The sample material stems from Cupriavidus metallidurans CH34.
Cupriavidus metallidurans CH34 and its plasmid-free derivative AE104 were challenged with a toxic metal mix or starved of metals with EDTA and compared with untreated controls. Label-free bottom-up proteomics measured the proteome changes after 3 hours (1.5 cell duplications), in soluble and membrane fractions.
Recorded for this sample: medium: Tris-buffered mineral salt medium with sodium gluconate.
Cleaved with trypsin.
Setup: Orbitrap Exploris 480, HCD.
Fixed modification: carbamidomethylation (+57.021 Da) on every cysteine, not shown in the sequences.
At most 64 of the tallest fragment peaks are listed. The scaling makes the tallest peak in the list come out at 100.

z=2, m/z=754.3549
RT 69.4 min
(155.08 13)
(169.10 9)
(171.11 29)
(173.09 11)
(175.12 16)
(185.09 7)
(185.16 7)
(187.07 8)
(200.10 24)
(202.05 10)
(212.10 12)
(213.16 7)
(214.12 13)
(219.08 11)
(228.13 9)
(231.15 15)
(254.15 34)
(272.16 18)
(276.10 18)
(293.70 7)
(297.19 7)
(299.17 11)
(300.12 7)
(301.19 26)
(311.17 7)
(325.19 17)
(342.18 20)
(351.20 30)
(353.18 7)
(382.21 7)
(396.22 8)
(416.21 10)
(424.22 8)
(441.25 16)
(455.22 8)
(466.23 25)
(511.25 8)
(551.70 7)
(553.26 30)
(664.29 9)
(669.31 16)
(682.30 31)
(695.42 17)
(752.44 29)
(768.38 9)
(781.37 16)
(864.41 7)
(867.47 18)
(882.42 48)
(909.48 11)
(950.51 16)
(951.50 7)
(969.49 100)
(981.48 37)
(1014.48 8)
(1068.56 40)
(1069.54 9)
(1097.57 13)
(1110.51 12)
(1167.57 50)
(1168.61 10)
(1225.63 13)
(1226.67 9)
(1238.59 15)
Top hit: AM[Oxidation]GAFM[Oxidation]DGPPNVLR
Conf.: 0.90
PTMs: oxidation on M2 and oxidation on M6 | Elemental formula: C64H102N18O20S2 | Intensity explained: 15% | Cleavages seen: 6 of 13 | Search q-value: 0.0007 | Neutral mass: 1506.695 Da
Ions assigned: 155.08 b2-CH4SO, 175.12 y1, 212.10 b3-CH4SO, 219.08 b2, 276.10 b3, 695.42 y6, 752.44 y7, 867.47 y8, 1097.57 y10-CH4SO, 1225.63 y12-CH4SO